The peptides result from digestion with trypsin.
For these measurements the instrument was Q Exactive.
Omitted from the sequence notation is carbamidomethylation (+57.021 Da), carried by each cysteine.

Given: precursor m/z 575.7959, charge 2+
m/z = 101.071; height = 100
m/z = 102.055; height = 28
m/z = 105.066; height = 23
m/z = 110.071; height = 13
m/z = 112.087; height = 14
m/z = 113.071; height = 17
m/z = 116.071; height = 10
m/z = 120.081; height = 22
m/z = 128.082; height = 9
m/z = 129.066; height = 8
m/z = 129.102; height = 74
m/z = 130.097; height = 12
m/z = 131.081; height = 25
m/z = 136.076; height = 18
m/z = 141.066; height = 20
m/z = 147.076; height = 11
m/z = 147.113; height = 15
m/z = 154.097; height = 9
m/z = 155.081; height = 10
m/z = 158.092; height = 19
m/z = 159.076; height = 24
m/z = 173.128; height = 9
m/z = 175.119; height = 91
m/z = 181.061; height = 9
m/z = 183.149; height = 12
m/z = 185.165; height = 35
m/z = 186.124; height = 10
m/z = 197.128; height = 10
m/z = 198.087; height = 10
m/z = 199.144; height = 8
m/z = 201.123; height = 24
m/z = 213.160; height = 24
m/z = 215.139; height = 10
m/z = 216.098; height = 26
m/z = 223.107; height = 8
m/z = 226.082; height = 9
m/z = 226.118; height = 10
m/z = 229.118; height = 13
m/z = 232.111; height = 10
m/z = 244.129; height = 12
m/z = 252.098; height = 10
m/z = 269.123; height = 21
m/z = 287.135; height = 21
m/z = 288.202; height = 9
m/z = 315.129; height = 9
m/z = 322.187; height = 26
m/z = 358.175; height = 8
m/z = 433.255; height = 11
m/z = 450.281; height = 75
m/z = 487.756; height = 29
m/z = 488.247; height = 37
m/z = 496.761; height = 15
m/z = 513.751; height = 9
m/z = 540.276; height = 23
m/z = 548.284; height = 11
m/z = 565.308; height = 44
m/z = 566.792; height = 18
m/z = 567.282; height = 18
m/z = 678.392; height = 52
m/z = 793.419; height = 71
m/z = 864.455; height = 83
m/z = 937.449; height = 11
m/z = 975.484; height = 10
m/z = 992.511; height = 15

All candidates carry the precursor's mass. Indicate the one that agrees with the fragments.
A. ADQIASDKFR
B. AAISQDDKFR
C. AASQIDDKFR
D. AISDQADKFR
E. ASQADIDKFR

ASQADIDKFR, listed as E. b and y ions with a match: 6 for A, 5 for B, 7 for C, 5 for D and 13 for E.

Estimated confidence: confident, 99%
Ions assigned:
| m/z | ion |
|---|---|
| 175.119 | y1 |
| 322.187 | y2 |
| 450.281 | y3 |
| 565.308 | y4 |
| 678.392 | y5 |
| 793.419 | y6 |
| 864.455 | y7 |
| 992.511 | y8 |
| 496.761 | y8++ |
| 540.276 | y9++ |
| 159.076 | b2 |
| 287.135 | b3 |
| 358.175 | b4 |
| 158.092 | y1-NH3 |
| 433.255 | y3-NH3 |
| 548.284 | y4-NH3 |
| 975.484 | y8-NH3 |
| 487.756 | y8-H2O++ |
| 488.247 | y8-NH3++ |
| 141.066 | b2-H2O |
| 269.123 | b3-H2O |
| 131.081 | a2 |
| 566.792 | precursor-H2O++ |
| 567.282 | precursor-NH3++ |
| 198.087 | internal SQ-H2O |
| 201.123 | internal DI-CO |
| 216.098 | internal SQ |
| 229.118 | internal DI |
| 244.129 | internal DK |
| 315.129 | internal QAD |
| 101.071 | imm. Q |
| 112.087 | imm. R-NH3 |
| 120.081 | imm. F |